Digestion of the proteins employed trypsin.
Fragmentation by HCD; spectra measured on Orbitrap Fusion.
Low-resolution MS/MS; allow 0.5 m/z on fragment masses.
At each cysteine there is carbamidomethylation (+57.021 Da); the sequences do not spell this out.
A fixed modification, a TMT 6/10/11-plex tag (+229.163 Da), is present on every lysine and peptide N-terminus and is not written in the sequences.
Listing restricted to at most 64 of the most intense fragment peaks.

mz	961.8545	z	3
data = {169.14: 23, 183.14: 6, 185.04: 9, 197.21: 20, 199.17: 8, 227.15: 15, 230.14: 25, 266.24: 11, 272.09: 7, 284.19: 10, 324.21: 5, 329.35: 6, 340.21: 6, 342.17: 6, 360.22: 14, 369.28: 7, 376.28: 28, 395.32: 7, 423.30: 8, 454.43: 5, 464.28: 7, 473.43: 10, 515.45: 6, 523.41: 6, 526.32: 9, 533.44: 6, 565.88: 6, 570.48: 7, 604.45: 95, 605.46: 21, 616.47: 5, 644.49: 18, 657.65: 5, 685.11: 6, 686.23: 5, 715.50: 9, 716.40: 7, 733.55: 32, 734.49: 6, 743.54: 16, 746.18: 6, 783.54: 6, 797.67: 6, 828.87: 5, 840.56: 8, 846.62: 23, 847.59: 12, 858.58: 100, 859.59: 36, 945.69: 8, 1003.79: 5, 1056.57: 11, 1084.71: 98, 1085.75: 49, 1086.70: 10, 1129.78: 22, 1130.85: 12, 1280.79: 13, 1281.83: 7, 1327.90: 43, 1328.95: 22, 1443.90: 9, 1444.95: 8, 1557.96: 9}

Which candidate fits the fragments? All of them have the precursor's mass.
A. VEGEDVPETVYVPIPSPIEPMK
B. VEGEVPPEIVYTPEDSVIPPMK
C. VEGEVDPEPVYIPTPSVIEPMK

The answer is C.

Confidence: high
Assigned peaks:
329.35	b1
376.28	y1
473.43	y6++
515.45	b3
604.45	y3
605.46	y3 13C
644.49	b4
715.50	y4-H2O or a5
733.55	y4
734.49	y4 13C
743.54	b5
840.56	b6-H2O
846.62	y5
847.59	y5 13C
858.58	b6
859.59	b6 13C
945.69	y6
1056.57	a8
1084.71	b8
1085.75	b8 13C
1129.78	y8
1130.85	y8 13C
1280.79	b10
1281.83	b10 13C
1327.90	y10
1328.95	y10 13C
1443.90	b11
1444.95	b11 13C